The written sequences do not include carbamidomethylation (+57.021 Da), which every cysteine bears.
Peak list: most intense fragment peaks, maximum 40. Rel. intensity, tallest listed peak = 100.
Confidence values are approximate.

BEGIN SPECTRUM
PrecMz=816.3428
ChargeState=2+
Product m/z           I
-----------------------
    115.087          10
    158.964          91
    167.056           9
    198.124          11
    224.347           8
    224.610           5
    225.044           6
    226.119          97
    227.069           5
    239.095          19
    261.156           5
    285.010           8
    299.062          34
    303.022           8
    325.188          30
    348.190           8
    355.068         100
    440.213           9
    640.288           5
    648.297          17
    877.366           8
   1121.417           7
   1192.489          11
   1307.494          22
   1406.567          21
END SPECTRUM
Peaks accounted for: y2 +NK (261.156), y3 +S (348.190), y6 +GNE (648.297), y8 +ND (877.366), y10 +ED (1121.417), y11 +A (1192.489), y12 +D (1307.494), y13 +V (1406.567), b2 +PQ (226.119), b3 +V (325.188), b4 +D (440.213), b6 +AE (640.288), a2 (198.124)
Peptide call: PQVDAEDNDGNESNK (prob. 0.99)
Mass error: +0.2 ppm
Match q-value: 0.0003
Peptide ends: one end was not made by the enzyme
Order not shown by the fragments: P1-Q2, N8-D9, G10-E12, N14-K15

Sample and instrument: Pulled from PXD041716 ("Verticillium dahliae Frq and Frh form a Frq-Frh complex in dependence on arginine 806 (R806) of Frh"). Sample source (organism): Verticillium dahliae JR2. Experimental condition: strain: JR2; material: mycelium; medium: simulated xylem medium; time: 2 days; extract: GFP pull-down eluate. The protein sample was treated with trypsin for digestion. Mass spectrometer: Q Exactive HF. Note that fragments of known charge are reported as if singly charged.